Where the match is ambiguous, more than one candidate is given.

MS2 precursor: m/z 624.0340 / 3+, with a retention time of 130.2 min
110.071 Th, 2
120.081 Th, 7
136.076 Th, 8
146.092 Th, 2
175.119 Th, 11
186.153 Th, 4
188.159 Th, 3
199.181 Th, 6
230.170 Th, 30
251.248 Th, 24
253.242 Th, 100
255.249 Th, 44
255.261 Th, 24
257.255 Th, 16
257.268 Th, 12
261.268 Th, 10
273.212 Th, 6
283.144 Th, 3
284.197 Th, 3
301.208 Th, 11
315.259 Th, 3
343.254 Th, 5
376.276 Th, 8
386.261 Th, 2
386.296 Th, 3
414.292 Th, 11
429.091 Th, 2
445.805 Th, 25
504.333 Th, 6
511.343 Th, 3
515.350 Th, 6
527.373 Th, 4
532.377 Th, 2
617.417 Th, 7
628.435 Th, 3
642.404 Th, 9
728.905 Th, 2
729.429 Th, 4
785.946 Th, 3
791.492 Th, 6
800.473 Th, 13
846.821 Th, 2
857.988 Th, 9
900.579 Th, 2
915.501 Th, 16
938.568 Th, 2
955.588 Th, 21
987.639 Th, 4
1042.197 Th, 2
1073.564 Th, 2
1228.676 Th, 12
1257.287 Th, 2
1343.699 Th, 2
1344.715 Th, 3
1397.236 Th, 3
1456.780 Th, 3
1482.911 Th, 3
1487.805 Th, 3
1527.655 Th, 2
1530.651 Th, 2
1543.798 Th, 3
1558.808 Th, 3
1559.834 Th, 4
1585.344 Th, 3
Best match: (+229.16)-ALLDSADFYIK(+229.16)R
How sure: confident, 99%
Mods: a TMT 6/10/11-plex tag on the N-terminus and a TMT 6/10/11-plex tag on K11 | Error: +1.9 ppm | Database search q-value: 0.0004 | Measured neutral mass: 1869.080 Da | Order not shown by the fragments: F8-I10
Ions assigned: 230.170 whole tag | 955.588 y5 | 915.501 b7 | 800.473 b6 | 1228.676 y8 | 301.208 b1 | 414.292 b2 | 175.119 y1 | 642.404 b4 | 136.076 imm Y | 120.081 imm F | 515.350 y2-NH3 | 791.492 y4-NH3 | 273.212 a1 | 527.373 b3 | 729.429 b5 | 1456.780 y10 | 628.435 y3-NH3 | 386.296 a2 | 532.377 y2 | 938.568 y5-NH3 | 1343.699 y9 | 728.905 y10++

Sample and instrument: Sample species: Cyprinodon variegatus. The proteins were cleaved with trypsin. The peptides were measured on LTQ Orbitrap Elite.